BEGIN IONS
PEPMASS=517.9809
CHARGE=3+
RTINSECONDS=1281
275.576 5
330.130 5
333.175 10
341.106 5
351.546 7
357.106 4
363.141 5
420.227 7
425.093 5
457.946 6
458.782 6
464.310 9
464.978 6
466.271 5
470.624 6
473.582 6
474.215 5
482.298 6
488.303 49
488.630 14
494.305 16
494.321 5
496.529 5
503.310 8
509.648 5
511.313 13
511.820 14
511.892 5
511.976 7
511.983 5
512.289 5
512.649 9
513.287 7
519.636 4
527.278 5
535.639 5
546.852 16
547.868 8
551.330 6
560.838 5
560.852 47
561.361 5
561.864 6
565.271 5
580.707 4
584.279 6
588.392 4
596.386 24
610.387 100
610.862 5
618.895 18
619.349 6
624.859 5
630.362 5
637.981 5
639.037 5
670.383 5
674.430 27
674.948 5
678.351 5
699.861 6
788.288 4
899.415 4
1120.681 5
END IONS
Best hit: GRTLRPALVGVVKDA (confidence 0.90)
PTMs: none
Chemical formula: C68H122N22O19
Monoisotopic mass: 1550.9257 Da
Matched intensity: 34%
Bond coverage: 4 of 14
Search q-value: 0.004
Protein match: GrpE protein homolog 1, mitochondrial (Grpel1, Q99LP6)
Residues: 203-217
Stretches of unproven order: G1-G10, D14-A15
Marked peaks:
- 333.175: y3
- 511.313: b10(2+)
- 1120.681: b11
- 560.852: b11(2+)
- 610.387: b12(2+)
- 674.430: b13(2+)
- 670.383: y7-NH3
- 610.862: y12-NH3(2+)
- 511.976: parent-H2O(3+)

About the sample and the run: organism=Mus musculus. Recorded for this sample: material: liver; extract: endogenous peptide extract. A protease was not used on the sample before the peptides were measured. Run on timsTOF HT.